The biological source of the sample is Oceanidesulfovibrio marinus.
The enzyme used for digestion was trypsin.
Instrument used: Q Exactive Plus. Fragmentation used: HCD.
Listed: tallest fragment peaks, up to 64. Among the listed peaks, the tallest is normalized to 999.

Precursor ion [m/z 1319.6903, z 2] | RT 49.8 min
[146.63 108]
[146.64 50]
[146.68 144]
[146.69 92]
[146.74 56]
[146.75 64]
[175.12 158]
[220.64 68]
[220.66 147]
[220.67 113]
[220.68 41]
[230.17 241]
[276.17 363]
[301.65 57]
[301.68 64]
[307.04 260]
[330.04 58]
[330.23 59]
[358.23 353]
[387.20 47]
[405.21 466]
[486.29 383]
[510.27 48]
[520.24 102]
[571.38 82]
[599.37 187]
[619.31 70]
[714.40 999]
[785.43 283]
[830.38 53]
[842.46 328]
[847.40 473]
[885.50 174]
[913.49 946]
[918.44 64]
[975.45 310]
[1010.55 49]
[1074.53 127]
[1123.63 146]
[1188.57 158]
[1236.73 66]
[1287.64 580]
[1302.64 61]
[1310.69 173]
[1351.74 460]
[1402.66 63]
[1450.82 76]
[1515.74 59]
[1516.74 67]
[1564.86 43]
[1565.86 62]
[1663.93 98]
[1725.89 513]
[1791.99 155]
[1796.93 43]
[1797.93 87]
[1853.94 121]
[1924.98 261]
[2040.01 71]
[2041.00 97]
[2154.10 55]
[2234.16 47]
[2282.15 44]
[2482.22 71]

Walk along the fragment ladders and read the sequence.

The 2+ precursor ion, m/z 1319.6903, has neutral mass 2637.366 Da.

y-ion ladder, read starting at the C-terminus, from H2O plus a proton (19.018):
y1 175.12: +156.10 = R
y2 276.17: +101.05 = T
y3 405.21: +129.04 = E
y4 520.24: +115.03 = D
y5 619.31: +99.07 = V
y7 847.40: +228.09 = a mass that would fit M + P, or N + N
y8 918.44: +71.04 = A
y9 975.45: +57.01 = G
y10 1074.53: +99.08 = V
y11 1188.57: +114.04 = N
y12 1287.64: +99.07 = V
y13 1402.66: +115.02 = D
y14 1515.74: +113.08 = L/I
y16 1725.89: +210.15 = a mass that would fit L/I + P
y17 1796.93: +71.04 = A
y18 1853.94: +57.01 = G
y19 1924.98: +71.04 = A
y20 2040.01: +115.03 = D
From the last y ion to the intact peptide (MH+): 598.36 = unidentified residues

The b series goes from the N-terminus, and its starting value is a proton (1.007):
b1 358.23: +357.22 = Q with the terminal +229.16
b2 486.29: +128.06 = Q
b3 599.37: +113.08 = L/I
b4 714.40: +115.03 = D
b5 785.43: +71.03 = A
b6 842.46: +57.03 = G
b7 913.49: +71.03 = A
b8 1010.55: +97.06 = P
b9 1123.63: +113.08 = L/I
b10 1236.73: +113.10 = L/I
b11 1351.74: +115.01 = D
b12 1450.82: +99.08 = V
b13 1564.86: +114.04 = N
b14 1663.93: +99.07 = V
b ion 1791.99: +128.06 = a mass that would fit Q, or A + G
b ion 2234.16: +442.17 = unidentified residues
What remains between the final b ion and the whole peptide (MH+, less water)? 386.20 = unidentified residues

These steps get as far as [+229.1629]-QQLDAGAPLLDVNVGA(228.09 Da)VDETR, leaving the gaps open. Any L could be I.

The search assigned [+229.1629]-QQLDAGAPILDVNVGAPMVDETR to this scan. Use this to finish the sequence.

228.09 Da is PM, whose residues add up to 228.093.
Calculated mass 2637.364 Da; observed 2637.366 Da.

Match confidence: very strong
Ions assigned:
ion	m/z
y1	175.12
cleaved tag	230.17
y2	276.17
a1	330.23
b1	358.23
y3-H2O	387.20
y3	405.21
b2	486.29
y4	520.24
a3	571.38
b3	599.37
y5	619.31
b4	714.40
b5	785.43
y7-NH3	830.38
b6	842.46
y7	847.40
a7	885.50
b7	913.49
y8	918.44
y9	975.45
b8	1010.55
y10	1074.53
b9	1123.63
y11	1188.57
b10	1236.73
y12	1287.64
precursor-H2O^2	1310.69
b11	1351.74
y13	1402.66
b12	1450.82
y14	1515.74
y14 iso1	1516.74
b13	1564.86
b13 iso1	1565.86
b14	1663.93
y16	1725.89
b16	1791.99
y17	1796.93
y17 iso1	1797.93
y18	1853.94
y19	1924.98
y20	2040.01
y20 iso1	2041.00
b20	2234.16